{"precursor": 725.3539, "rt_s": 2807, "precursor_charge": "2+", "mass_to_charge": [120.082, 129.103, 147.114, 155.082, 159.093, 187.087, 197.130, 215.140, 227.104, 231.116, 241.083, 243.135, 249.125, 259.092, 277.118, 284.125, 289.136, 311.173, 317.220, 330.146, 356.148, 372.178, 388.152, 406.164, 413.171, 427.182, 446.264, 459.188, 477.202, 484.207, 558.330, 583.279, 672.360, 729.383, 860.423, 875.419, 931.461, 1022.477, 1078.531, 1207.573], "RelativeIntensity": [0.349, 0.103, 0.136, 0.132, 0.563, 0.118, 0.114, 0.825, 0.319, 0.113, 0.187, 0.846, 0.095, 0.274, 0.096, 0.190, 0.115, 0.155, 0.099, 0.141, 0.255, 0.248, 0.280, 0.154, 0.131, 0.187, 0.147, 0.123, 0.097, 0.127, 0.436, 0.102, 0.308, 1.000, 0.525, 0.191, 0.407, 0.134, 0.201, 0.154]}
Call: IEEFAMGPEEAVK
Assignment confidence: firm
Next best: none found
Modifications: none | Molecular formula: C64H100N14O22S | Precursor mass error: +5.2 ppm | Backbone bonds with an ion: 9 of 12 | Measured neutral mass: 1448.693 Da
Identified fragments: y(1) at 147.114 | y(3) at 317.220 | y(4) at 446.264 | y(6) at 672.360 | y(7) at 729.383 | y(8) at 860.423 | y(9) at 931.461 | y(10) at 1078.531 | y(11) at 1207.573 | b(2) at 243.135 | b(3) at 372.178 | y(1)-18 at 129.103 | a(2) at 215.140 | int GP at 155.082 | int PE at 227.104 | int EE-18 at 241.083 | int EF-28 at 249.125 | int EE at 259.092 | int EF at 277.118 | int GPE at 284.125 | int PEE at 356.148 | int EEF-18 at 388.152 | int EEF at 406.164 | int GPEE at 413.171 | int PEEA at 427.182 | int EEFA at 477.202 | immonium F at 120.082

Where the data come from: The biological source of the sample is Homo sapiens. Peptide fragmentation: HCD.